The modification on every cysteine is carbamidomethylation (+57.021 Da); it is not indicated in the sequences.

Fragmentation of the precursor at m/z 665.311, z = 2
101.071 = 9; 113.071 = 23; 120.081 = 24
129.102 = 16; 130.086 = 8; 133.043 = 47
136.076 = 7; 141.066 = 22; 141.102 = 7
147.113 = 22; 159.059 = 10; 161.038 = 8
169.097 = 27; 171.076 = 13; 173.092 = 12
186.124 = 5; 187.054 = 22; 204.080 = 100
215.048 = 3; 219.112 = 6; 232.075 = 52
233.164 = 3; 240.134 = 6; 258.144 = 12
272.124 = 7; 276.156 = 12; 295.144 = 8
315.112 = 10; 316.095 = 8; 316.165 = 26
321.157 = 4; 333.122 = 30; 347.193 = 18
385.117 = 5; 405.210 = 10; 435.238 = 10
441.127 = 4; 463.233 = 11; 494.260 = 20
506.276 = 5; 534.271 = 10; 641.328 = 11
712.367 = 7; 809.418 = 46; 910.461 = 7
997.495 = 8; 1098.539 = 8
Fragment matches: F immonium = 120.081; y1-H2O = 129.102; y1-NH3 = 130.086; a1 = 133.043; int PA-CO = 141.102; y1 = 147.113; int PA = 169.097; int AT = 173.092; a2 = 204.080; int AF = 219.112; b2 = 232.075; y2-H2O = 258.144; y2 = 276.156; int FF = 295.144; b3-H2O = 315.112; int PAF = 316.165; b3 = 333.122; y3 = 347.193; y7++ = 405.210; int PAFF = 463.233; y4 = 494.260; int PAFFA = 534.271; y5 = 641.328; y6 = 712.367; y7 = 809.418; y8 = 910.461; y9 = 997.495; y10 = 1098.539
Sequence: CATSTPAFFAEK
Certainty: 0.99
Explained intensity: 77%; Bond coverage: 10 of 11; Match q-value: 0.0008; Protein's organism: Rattus norvegicus; Observed mass: 1328.607 Da; Stretches of unproven order: C1-A2

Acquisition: The biological material was derived from Rattus norvegicus. Conditions of this sample: method: nanoLC-MS/MS, data-dependent acquisition, label-free. The protease used was trypsin.